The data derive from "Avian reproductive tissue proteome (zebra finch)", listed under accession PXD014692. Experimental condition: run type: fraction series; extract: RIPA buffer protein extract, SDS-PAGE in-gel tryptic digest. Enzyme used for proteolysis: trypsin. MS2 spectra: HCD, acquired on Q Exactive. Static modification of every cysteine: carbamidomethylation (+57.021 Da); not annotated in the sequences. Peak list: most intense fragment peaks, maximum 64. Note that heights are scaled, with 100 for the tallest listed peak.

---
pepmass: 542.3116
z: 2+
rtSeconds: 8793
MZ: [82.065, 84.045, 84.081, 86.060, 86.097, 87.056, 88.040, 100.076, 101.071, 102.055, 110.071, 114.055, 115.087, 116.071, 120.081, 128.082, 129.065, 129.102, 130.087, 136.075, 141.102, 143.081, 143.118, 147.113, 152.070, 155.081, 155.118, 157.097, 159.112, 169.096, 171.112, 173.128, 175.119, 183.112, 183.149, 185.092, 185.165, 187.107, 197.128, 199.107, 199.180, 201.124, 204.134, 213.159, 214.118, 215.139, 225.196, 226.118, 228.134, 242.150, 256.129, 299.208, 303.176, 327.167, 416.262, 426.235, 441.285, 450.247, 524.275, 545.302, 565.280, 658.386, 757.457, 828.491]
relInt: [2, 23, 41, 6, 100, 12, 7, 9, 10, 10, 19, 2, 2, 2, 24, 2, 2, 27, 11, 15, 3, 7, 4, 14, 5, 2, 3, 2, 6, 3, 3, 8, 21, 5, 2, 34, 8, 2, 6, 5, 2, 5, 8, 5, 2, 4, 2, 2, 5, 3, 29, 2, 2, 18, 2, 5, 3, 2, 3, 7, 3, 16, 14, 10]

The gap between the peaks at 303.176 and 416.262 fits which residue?
The two peaks differ by 113.086; this matches leucine or isoleucine (L/I), residue mass 113.084.

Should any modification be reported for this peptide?
Yes, namely acetylation on the N-terminus.

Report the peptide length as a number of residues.
Residue count: 10.

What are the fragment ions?
y1 = 175.119; y2 = 303.176; y3 = 416.262; y4 = 545.302; y5 = 658.386; y6 = 757.457; y7 = 828.491; b1 = 114.055; b2 = 185.092; b3 = 256.129; b4 = 327.167; b5 = 426.235; a1 = 86.060; a2 = 157.097; a3 = 228.134; internal AA-CO = 115.087; internal AA = 143.081; internal AV-CO = 143.118; internal AV = 171.112; internal VL-CO = 185.165; internal VL = 213.159; internal AAA = 214.118; internal LQ = 242.150; imm E-H2O = 84.045; imm L/I = 86.097; imm Q = 101.071; imm E = 102.055

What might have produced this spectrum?
(+42.01)-AAAAVLELQR, 0.99

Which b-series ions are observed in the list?
b1, b2, b3, b4 and b5.

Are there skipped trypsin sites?
Zero.

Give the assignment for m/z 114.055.
Peak m/z 114.055 -> b1: the first residue (A), charge 1+.

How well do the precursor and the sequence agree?
Expected m/z 542.3115; deviation +0.2 ppm.